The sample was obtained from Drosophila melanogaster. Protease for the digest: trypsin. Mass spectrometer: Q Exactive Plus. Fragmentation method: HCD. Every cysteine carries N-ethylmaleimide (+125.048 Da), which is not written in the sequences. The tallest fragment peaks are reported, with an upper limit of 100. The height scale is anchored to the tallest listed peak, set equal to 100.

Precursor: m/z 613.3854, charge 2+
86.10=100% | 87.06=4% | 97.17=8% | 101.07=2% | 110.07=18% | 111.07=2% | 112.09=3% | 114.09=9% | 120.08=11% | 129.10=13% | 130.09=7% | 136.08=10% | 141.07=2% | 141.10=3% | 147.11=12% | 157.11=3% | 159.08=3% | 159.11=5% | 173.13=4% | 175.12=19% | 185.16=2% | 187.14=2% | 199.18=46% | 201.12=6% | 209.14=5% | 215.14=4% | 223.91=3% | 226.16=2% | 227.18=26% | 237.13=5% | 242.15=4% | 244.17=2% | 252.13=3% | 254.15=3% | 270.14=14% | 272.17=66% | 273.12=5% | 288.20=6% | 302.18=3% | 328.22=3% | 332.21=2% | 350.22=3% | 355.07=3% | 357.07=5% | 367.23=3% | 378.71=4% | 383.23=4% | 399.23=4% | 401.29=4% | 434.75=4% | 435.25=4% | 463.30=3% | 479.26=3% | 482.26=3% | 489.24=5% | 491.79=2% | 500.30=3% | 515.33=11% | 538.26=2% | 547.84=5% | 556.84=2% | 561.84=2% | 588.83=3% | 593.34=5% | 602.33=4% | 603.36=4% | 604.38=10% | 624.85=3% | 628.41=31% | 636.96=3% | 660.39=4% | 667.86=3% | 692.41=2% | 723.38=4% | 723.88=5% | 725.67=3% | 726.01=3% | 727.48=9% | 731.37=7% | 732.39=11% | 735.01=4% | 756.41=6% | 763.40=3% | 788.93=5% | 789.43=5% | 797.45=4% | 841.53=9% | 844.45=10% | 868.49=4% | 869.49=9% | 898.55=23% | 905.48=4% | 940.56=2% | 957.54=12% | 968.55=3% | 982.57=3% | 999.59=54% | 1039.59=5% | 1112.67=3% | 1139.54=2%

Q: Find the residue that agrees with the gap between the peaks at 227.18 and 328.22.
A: With a residue mass of 101.05, threonine (T) matches the gap of 101.04.

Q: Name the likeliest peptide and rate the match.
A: LLTGNVLNILR
P(correct): 0.99

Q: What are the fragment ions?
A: 86.10 L/I immonium, 999.59 y9, 199.18 a2, 628.41 y5, 227.18 b2, 898.55 y8, 175.12 y1, 515.33 y4, 604.38 p-H2O(2+), 727.48 y6, 841.53 y7, 288.20 y2, 273.12 internal TGN, 547.84 y10-H2O(2+), 215.14 internal LT, 87.06 N immonium, 401.29 y3, 500.30 y9(2+), 328.22 b3, 1112.67 y10, 159.08 internal TG, 367.23 b4-H2O, 157.11 y1-H2O, 982.57 y9-NH3, 112.09 R-NH3 immonium, 482.26 b5-NH3, 491.79 y9-NH3(2+), 187.14 internal LT-CO, 556.84 y10(2+), 141.07 internal TG-H2O
Apparently also in the isolation window: RPPLEYLVAHASELIK (3+, m/z 612.68): 147.11 y1, 593.34 b5, 660.39 y6, 756.41 b6, 797.45 y7, 868.49 y8, 869.49 b7, 968.55 b8, 1039.59 b9